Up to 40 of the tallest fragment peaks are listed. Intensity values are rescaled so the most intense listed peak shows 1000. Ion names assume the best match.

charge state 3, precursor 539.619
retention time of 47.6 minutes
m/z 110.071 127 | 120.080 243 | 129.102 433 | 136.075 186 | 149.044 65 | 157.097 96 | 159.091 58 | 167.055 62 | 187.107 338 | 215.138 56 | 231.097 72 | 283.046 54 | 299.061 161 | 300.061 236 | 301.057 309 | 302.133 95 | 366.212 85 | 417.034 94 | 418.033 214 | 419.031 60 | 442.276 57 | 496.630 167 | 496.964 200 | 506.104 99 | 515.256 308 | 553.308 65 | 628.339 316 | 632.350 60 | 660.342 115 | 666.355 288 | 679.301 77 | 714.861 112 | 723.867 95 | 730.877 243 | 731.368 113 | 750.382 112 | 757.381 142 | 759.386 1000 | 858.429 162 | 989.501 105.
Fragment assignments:
302.133,y3+
515.256,y5+
628.339,y6+
757.381,y7+
858.429,y8+
666.355,y12++
730.877,y13++
759.386,y14++
157.097,b2+
660.342,b6+
989.501,b9+
750.382,y14-H2O++
129.102,a2+
632.350,a6+
231.097,int TE
120.080,immonium F
Top hit: VGEFRAVTELGRPDA
P(correct): 99%
Formula: C70H113N21O23; Calculated mass: 1615.8318 Da; Explained intensity: 55%; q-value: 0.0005; Source protein: HLA class II histocompatibility antigen, DRB1 beta chain (HLA-DRB1, P01911); Organism: Homo sapiens; Observed mass: 1615.835 Da; Stretches of unproven order: F4-A6, G11-R12, P13-A15

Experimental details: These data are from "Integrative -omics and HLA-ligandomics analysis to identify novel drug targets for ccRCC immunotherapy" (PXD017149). Taxonomy: Homo sapiens. Experimental condition: material: tumor tissue; clinical group: clear cell renal cell carcinoma; extract: HLA class II peptides (Tü39 and L243 immunoprecipitation). Peptides analyzed as is, no protease digest. These are HCD spectra acquired on LTQ Orbitrap.